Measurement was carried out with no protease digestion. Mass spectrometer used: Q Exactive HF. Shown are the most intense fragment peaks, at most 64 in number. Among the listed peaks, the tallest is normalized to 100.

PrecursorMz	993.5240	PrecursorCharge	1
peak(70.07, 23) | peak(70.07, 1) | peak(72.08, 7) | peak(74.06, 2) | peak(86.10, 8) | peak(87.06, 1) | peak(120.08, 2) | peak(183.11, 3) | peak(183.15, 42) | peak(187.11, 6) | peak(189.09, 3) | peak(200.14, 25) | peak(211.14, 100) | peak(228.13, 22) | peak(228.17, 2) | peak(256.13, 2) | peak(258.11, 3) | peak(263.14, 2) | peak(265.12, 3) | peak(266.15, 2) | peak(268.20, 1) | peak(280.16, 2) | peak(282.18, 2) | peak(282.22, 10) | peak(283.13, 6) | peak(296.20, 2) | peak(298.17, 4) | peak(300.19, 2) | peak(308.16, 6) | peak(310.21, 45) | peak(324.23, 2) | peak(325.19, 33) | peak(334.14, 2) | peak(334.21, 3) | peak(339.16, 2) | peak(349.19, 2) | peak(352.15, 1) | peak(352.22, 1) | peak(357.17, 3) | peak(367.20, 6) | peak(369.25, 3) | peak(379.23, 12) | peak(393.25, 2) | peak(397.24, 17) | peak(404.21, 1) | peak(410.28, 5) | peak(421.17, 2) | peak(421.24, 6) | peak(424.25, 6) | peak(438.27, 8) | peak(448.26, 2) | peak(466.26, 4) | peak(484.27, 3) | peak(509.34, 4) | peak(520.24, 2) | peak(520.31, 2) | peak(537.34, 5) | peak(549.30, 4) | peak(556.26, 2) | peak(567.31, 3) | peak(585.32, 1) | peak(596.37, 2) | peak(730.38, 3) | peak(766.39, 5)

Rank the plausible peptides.
NLPLVSSTY
Confidence: 99%

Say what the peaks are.
immonium P (70.07), immonium V (72.08), immonium T (74.06), immonium L/I (86.10), a1 (87.06), a2 (200.14), b2 (228.13), y2-H2O (265.12), LVS-H2O internal (282.18), y2 (283.13), LVS internal (300.19), PLV internal (310.21), LPL internal (324.23), b3 (325.19), y3-H2O (352.15), PLVS internal (397.24), a4 (410.28), b4-NH3 (421.24), b4 (438.27), PLVSS internal (484.27), a5 (509.34), b5-NH3 (520.31), b5 (537.34), y5 (556.26), PLVSST internal (585.32), y7 (766.39)

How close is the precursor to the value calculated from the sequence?
The error is -1.1 ppm relative to the theoretical m/z of 993.5251.

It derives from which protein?
Perilipin-2 (PLIN2, Q99541), residues 18 to 26.